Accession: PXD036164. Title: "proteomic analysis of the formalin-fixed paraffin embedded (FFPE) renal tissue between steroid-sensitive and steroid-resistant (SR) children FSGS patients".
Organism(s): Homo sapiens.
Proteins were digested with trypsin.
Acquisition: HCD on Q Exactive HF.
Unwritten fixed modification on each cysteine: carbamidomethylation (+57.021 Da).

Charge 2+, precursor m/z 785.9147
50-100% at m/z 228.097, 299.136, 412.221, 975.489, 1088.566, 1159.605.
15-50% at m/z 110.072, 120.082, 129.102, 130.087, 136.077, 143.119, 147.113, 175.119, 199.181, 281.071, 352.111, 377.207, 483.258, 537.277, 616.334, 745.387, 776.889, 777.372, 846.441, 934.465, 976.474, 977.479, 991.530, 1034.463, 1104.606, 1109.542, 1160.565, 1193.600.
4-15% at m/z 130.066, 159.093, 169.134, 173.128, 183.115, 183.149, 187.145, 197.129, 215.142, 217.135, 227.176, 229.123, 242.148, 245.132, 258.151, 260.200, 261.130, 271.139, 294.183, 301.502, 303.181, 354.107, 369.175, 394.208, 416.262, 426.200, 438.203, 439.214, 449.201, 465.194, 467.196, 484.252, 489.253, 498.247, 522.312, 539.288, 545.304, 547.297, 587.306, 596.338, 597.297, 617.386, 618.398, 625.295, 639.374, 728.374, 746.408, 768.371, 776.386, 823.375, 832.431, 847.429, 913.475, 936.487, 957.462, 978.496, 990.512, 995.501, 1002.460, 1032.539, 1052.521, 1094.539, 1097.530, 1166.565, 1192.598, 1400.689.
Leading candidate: (fo)-AQALAIETEAELQR
Certainty: 90%
Mods: formylation on the N-terminus
Theoretical neutral mass: 1569.7999 Da
Error: +9.5 ppm
Share of listed intensity explained: 37%
Species: Homo sapiens
Neutral mass: 1569.815 Da
Order taken from the database: A1-Q2
What each peak is:
- 175.119: y1+
- 228.097: b2+
- 271.139: a3+
- 299.136: b3+
- 303.181: y2+
- 394.208: b4-H2O+
- 412.221: b4+
- 416.262: y3+
- 483.258: b5+
- 545.304: y4+
- 596.338: b6+
- 616.334: y5+
- 745.387: y6+
- 776.889: parent-H2O++
- 846.441: y7+
- 957.462: y8-H2O+
- 975.489: y8+
- 1088.566: y9+
- 1159.605: y10+